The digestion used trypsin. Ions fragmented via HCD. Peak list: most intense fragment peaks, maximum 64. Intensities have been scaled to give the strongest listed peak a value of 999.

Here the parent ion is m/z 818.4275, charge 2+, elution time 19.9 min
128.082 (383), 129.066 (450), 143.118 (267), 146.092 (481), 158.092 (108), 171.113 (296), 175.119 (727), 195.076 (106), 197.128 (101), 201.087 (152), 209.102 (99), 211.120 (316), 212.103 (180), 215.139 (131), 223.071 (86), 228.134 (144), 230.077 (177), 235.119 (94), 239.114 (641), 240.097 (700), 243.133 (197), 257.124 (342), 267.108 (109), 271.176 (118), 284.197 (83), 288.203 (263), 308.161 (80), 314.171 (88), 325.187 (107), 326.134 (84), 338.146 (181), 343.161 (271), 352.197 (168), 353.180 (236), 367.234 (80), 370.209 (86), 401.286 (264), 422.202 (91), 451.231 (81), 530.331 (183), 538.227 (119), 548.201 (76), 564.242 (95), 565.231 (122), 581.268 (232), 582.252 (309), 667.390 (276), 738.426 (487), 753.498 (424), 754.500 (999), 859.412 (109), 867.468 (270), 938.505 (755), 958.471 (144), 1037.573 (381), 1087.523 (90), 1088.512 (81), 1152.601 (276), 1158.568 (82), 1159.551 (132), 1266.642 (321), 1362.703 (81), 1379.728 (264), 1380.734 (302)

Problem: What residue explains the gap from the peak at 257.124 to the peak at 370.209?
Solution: Spacing 113.085 -> leucine or isoleucine (L/I), residue mass 113.084.

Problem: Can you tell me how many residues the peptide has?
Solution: The peptide is 14 residues long.

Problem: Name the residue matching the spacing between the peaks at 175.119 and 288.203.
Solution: Observed difference: 113.084. Matching residue: leucine or isoleucine (L/I). Residue mass: 113.084.

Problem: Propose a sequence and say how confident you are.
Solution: QQLNDVAEAHELLR, near certain, 99%

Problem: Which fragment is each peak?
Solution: y1 at 175.119, y2 at 288.203, y3 at 401.286, y4 at 530.331, y5 at 667.390, y6 at 738.426, y7 at 867.468, y8 at 938.505, y9 at 1037.573, y10 at 1152.601, y11 at 1266.642, y12 at 1379.728, b2 at 257.124, b3 at 370.209, y1-NH3 at 158.092, y2-NH3 at 271.176, y12-NH3 at 1362.703, b2-H2O at 239.114, b2-NH3 at 240.097, b3-H2O at 352.197, b3-NH3 at 353.180, b5-H2O at 581.268, b5-NH3 at 582.252, b10-H2O at 1088.512, int(VA-CO) at 143.118, int(VA) at 171.113, int(AE) at 201.087, int(AH) at 209.102, int(EL-CO) at 215.139, int(LN) at 228.134, int(ND) at 230.077, int(EL) at 243.133, int(HE) at 267.108, int(EAH) at 338.146, int(LND) at 343.161, int(AHEL) at 451.231, y12 13C at 1380.734

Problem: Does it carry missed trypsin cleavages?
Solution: None.